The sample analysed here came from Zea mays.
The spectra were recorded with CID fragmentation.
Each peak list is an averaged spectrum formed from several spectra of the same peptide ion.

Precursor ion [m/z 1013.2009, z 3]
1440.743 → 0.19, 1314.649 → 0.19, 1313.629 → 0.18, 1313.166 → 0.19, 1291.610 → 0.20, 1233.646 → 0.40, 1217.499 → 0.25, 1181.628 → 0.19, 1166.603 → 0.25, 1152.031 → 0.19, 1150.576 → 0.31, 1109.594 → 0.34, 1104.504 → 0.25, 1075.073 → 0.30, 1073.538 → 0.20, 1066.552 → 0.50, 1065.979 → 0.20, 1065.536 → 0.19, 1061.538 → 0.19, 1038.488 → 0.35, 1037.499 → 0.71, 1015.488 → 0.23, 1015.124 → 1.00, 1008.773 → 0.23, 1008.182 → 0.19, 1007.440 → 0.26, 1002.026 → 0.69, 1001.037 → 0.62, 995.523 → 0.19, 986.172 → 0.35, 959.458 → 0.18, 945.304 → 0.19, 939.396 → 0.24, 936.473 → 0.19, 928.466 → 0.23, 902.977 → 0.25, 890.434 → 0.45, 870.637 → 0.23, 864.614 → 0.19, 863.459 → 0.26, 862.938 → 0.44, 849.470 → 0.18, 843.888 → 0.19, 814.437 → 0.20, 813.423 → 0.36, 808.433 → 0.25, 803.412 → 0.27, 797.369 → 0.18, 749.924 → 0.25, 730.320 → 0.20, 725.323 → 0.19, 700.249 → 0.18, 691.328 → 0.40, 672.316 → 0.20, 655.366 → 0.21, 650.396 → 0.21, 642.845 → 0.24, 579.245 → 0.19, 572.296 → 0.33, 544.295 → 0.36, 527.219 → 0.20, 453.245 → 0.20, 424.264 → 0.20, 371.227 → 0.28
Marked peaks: 803.412 is y(7); 890.434 is y(8); 1037.499 is y(9); 1150.576 is y(10); 1313.629 is y(11); 1002.026 is y(17) 2+; 1233.646 is y(21) 2+; 572.296 is b(7); 813.423 is b(16) 2+; 862.938 is b(17) 2+; 1001.037 is b(19) 2+; 672.316 is y(6)-H2O; 453.245 is b(6)-H2O; 1065.536 is b(20)-H2O 2+; 1109.594 is b(21)-NH3 2+; 544.295 is a(7); 424.264 is int. LRPG; 1038.488 is y(9) isotope; 1314.649 is y(11) isotope
Peptide: LAASAGTPLRPGQYIEVYLFSLIDEDAK
P(correct): 0.90
Also possible: none found
Molecular formula: C139H217N33O43
Calculated monoisotopic mass: 3036.5808 Da
Order not fixed by the main ion series: L1-T7, P8-P11, G12-E16, L22-K28